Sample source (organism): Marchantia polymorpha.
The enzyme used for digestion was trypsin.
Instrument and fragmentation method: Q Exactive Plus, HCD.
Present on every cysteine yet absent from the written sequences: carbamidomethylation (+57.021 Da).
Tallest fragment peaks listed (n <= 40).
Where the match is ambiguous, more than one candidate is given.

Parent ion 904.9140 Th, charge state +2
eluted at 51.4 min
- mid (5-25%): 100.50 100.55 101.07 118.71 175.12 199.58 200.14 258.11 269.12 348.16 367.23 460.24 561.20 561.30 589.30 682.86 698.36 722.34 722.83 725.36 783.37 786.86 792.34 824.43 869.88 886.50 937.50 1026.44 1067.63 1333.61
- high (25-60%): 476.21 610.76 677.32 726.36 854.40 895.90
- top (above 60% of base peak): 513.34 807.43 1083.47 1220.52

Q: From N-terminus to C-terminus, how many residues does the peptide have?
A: It contains 16 residues.

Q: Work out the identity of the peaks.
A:
- y1 +R, 175.12
- y6, 677.32
- y7 +D, 792.34
- y9 +AY, 1026.44
- y10 +G, 1083.47
- y11 +H, 1220.52
- y11^2+, 610.76
- y12 +I, 1333.61
- b3 +AFE, 348.16
- b4 +Q, 476.21
- b5 +I, 589.30
- b6 +H, 726.36
- b7 +G, 783.37
- y13-H2O^2+, 722.34
- y13-NH3^2+, 722.83
- y14-H2O^2+, 786.86
- a5, 561.30
- a6, 698.36
- parent-H2O^2+, 895.90
- internal EQ, 258.11
- imm. Q, 101.07

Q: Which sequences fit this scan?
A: AFEQIHGAYDSATNER
Assignment confidence: very high
Not ruled out: none in contention